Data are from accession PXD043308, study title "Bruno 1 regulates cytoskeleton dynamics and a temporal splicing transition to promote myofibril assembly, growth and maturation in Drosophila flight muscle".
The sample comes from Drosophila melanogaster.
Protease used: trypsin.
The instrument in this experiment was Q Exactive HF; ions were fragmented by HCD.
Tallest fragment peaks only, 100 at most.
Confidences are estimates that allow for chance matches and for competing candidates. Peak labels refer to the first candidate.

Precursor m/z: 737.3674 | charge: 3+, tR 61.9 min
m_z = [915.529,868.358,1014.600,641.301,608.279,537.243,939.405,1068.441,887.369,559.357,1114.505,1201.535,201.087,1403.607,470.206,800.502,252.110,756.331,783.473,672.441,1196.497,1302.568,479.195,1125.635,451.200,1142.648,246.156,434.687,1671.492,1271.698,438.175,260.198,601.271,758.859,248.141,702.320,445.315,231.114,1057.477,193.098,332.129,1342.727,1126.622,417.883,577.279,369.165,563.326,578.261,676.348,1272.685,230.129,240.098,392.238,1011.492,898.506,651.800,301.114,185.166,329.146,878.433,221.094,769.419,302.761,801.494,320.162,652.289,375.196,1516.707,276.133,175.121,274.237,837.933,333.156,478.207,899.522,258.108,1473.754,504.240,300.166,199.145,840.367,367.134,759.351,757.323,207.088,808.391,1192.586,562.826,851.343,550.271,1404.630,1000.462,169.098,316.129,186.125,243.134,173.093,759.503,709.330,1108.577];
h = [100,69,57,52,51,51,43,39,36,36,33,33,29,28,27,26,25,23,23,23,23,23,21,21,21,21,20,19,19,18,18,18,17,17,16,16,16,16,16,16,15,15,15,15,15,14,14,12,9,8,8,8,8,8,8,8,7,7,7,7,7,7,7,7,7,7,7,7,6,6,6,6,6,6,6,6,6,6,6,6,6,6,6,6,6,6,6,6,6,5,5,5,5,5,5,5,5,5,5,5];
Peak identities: int AE-CO (173.093) | int AE (201.087) | int EQ-H2O (240.098) | b(2) (252.110) | int EQ (258.108) | y(2) (260.198) | int NK(+57.02) (300.166) | int NDA (301.114) | int AEQ (329.146) | int AEM (332.129) | b(3) (367.134) | b(7)++ (369.165) | y(6)-NH3++ (392.238) | b(8)++ (434.687) | b(4) (438.175) | y(3) (445.315) | b(9)++ (470.206) | b(5) (537.243) | y(4) (559.357) | y(9)-H2O++ (562.826) | y(9)-NH3++ (563.326) | b(6) (608.279) | y(5) (672.441) | y(6)-NH3 (783.473) | y(6) (800.502) | a(8) (840.367) | b(8)-NH3 (851.343) | b(8) (868.358) | y(7)-NH3 (898.506) | y(7) (915.529) | b(9) (939.405) | y(8) (1014.600) | b(10) (1068.441) | y(9)-NH3 (1125.635) | y(9) (1142.648) | b(11) (1196.497) | y(10) (1271.698) | y(11) (1342.727) | y(12) (1473.754)
Candidates, best first: {"HNDAVAEMAEQVDQLNK(+57.02)LK": "fairly high"}
Monoisotopic mass: 2209.0797 Da
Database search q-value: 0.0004